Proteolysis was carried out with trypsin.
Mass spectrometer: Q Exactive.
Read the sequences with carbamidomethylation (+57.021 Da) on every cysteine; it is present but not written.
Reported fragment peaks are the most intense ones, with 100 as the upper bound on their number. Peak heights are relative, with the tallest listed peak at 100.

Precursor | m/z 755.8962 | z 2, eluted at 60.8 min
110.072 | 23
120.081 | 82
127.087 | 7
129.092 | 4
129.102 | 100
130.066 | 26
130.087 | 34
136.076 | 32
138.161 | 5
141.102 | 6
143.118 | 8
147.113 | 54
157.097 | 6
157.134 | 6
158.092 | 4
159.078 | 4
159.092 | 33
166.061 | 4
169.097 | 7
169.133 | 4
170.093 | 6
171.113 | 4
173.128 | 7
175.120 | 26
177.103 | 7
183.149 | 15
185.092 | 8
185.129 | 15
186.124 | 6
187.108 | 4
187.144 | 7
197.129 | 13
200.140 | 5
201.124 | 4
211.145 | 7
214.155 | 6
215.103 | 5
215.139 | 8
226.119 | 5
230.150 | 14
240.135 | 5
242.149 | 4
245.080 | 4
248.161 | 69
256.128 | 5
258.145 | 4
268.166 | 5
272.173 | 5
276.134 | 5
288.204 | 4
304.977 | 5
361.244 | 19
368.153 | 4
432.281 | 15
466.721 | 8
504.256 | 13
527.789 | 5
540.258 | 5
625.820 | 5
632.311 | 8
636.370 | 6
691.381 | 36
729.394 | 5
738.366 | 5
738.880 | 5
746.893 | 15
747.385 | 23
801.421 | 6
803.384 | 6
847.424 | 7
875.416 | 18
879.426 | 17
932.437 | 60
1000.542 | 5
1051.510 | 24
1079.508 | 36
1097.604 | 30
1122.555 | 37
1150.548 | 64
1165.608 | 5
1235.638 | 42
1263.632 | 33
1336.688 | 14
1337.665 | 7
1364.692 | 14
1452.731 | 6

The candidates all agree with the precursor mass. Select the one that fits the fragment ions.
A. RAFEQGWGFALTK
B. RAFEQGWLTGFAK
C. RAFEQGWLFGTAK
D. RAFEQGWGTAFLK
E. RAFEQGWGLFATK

RAFEQGWGFALTK, listed as A. Matched ions (b and y): 15 for A, 6 for B, 6 for C, 8 for D and 10 for E.

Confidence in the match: almost certain
What each peak is: y1+ 147.113 | y2+ 248.161 | y3+ 361.244 | y4+ 432.281 | y6+ 636.370 | b4+ 504.256 | b5+ 632.311 | b7+ 875.416 | b8+ 932.437 | b8++ 466.721 | b9+ 1079.508 | b9++ 540.258 | b10+ 1150.548 | b11+ 1263.632 | b12+ 1364.692 | y1-H2O+ 129.102 | y1-NH3+ 130.087 | y2-H2O+ 230.150 | y12-H2O+ 1336.688 | y12-NH3+ 1337.665 | a7+ 847.424 | a9+ 1051.510 | a10+ 1122.555 | a11+ 1235.638 | prec-H2O++ 746.893 | prec-NH3++ 747.385 | AL-CO internal 157.134 | AL internal 185.129 | LT-CO internal 187.144 | LT-H2O internal 197.129 | LT internal 215.139 | GFA internal 276.134 | Imm-F 120.081 | Imm-W 159.092